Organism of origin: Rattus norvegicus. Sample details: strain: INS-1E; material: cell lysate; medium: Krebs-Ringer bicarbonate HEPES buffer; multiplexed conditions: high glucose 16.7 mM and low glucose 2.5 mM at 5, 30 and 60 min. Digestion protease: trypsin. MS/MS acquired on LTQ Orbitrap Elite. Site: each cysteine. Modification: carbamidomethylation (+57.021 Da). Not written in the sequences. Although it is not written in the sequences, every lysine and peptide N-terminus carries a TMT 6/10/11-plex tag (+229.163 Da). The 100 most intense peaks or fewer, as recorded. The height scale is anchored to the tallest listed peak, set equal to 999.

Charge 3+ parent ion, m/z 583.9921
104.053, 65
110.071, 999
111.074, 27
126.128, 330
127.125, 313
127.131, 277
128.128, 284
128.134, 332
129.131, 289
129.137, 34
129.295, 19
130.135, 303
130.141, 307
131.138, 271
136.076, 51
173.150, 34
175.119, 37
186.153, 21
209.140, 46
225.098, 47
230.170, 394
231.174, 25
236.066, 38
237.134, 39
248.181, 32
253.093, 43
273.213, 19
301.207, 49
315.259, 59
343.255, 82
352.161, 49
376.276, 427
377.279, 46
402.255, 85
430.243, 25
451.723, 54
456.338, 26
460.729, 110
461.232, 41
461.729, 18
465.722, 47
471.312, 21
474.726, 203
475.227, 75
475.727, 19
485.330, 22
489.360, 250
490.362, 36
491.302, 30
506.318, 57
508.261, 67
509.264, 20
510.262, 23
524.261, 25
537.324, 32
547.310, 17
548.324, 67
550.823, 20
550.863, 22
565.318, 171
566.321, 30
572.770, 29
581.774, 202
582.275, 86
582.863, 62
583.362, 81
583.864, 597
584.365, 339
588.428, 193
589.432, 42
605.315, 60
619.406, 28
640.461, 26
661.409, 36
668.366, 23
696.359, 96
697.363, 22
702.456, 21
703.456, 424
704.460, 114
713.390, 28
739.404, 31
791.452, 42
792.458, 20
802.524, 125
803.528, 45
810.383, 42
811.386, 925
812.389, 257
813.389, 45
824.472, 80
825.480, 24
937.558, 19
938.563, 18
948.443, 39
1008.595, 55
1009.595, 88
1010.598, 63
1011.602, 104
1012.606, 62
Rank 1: ATYMDHVDVIK 99%
Modified residues: only the fixed ones
Calculated monoisotopic mass: 1748.9537 Da
Precursor mass error: +0.4 ppm
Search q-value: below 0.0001
Measured neutral mass: 1748.954 Da
Order not fixed by the main ion series: none
Annotation:
- 376.276: y1 +K
- 489.360: y2 +I
- 588.428: y3 +V
- 703.456: y4 +D
- 802.524: y5 +V
- 301.207: b1 +A
- 402.255: b2 +T
- 565.318: b3 +Y
- 696.359: b4 +M
- 811.386: b5 +D
- 948.443: b6 +H
- 474.726: b6 2+
- 524.261: b7 2+ +V
- 581.774: b8 2+ +D
- 547.310: b3-H2O
- 465.722: b6-H2O 2+
- 572.770: b8-H2O 2+
- 273.213: a1
- 537.324: a3
- 668.366: a4
- 209.140: int(HV-CO)
- 225.098: int(DH-CO)
- 237.134: int(HV)
- 253.093: int(DH)
- 352.161: int(DHV)
- 104.053: Imm-M
- 110.071: Imm-H
- 136.076: Imm-Y
- 230.170: tag ion
- 126.128: reporter
- 127.125: reporter
- 127.131: reporter
- 128.128: reporter
- 128.134: reporter
- 129.131: reporter
- 129.137: reporter
- 130.135: reporter
- 130.141: reporter
- 131.138: reporter
- 111.074: Imm-H M+1
- 231.174: tag ion M+1
- 377.279: y1 M+1
- 475.227: b6 2+ M+1
- 475.727: b6 2+ M+2
- 490.362: y2 M+1
- 566.321: b3 M+1
- 582.275: b8 2+ M+1
- 589.432: y3 M+1
- 697.363: b4 M+1
- 704.460: y4 M+1
- 803.528: y5 M+1
- 812.389: b5 M+1
- 813.389: b5 M+2